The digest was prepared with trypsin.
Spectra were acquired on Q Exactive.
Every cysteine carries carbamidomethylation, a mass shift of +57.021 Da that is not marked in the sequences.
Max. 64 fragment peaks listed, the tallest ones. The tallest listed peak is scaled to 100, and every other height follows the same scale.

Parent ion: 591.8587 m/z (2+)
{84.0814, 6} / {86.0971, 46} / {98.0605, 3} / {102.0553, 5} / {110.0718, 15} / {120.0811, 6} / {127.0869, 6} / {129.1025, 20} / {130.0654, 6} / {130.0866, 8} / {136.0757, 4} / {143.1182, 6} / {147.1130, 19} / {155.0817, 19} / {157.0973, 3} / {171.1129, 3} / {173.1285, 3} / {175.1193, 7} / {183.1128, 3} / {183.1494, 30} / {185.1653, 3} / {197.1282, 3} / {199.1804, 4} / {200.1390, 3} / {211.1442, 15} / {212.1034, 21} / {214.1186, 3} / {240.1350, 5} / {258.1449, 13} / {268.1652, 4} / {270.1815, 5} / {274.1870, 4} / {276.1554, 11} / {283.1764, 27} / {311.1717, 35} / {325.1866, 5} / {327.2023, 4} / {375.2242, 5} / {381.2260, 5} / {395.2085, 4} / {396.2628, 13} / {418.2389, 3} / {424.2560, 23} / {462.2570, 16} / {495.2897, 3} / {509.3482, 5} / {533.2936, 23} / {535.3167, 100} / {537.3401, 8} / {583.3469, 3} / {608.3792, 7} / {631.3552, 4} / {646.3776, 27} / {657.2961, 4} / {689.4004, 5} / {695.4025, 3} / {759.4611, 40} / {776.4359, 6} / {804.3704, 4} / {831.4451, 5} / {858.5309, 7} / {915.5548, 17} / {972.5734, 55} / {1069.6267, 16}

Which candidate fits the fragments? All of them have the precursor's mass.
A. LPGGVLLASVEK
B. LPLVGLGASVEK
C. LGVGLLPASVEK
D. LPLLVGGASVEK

Result: A, LPGGVLLASVEK. For the b and y ions, the match counts are 17 for A, 9 for B, 10 for C and 9 for D.

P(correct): 99%
Ions assigned: 147.11 y1, 276.16 y2, 375.22 y3, 462.26 y4, 533.29 y5, 646.38 y6, 759.46 y7, 858.53 y8, 915.55 y9, 972.57 y10, 1069.63 y11, 535.32 y11(2+), 211.14 b2, 268.17 b3, 325.19 b4, 424.26 b5, 537.34 b6, 129.10 y1-H2O, 130.09 y1-NH3, 258.14 y2-H2O, 183.15 a2, 396.26 a5, 509.35 a6, 583.35 prec-NH3(2+), 127.09 internal PG-CO, 155.08 internal PG, 157.10 internal GV, 212.10 internal PGG, 214.12 internal GGV, 270.18 internal GVL, 311.17 internal PGGV, 327.20 internal GGVL, 84.08 imm. K-NH3, 86.10 imm. L/I, 102.06 imm. E